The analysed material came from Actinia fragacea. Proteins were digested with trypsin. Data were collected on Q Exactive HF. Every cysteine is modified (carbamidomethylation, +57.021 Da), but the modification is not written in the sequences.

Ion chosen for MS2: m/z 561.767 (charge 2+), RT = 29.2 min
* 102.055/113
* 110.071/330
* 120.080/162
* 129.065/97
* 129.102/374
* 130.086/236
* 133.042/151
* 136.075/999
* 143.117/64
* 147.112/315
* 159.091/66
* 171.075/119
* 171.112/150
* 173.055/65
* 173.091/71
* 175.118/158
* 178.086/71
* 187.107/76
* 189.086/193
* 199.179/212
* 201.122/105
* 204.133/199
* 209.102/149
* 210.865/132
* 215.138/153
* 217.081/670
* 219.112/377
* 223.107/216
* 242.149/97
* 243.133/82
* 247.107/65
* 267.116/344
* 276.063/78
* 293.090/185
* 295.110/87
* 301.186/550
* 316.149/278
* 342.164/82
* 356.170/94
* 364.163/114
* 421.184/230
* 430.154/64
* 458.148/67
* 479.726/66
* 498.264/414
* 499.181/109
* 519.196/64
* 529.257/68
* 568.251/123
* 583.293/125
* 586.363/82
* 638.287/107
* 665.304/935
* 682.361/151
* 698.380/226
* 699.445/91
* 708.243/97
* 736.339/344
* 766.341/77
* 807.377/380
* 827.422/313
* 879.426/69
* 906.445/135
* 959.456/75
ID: TDVAAPFGGCK (99%)
Formula: C48H75N13O16S; Intensity explained: 38%; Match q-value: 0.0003; Protein: 10-formyltetrahydrofolate dehydrogenase (LOC116305890, A0A6P8IXC6); Neutral mass: 1121.519 Da; Stretches of unproven order: T1-D2, G9-C10
Assigned peaks: 120.080 = imm F, 129.102 = y1-H2O, 130.086 = y1-NH3, 133.042 = imm C(cam), 147.112 = y1, 189.086 = a2, 217.081 = b2, 242.149 = internal VAA, 316.149 = b3, 364.163 = y3, 421.184 = y4, 519.196 = internal PFGGC, 568.251 = y5, 665.304 = y6, 736.339 = y7, 807.377 = y8, 906.445 = y9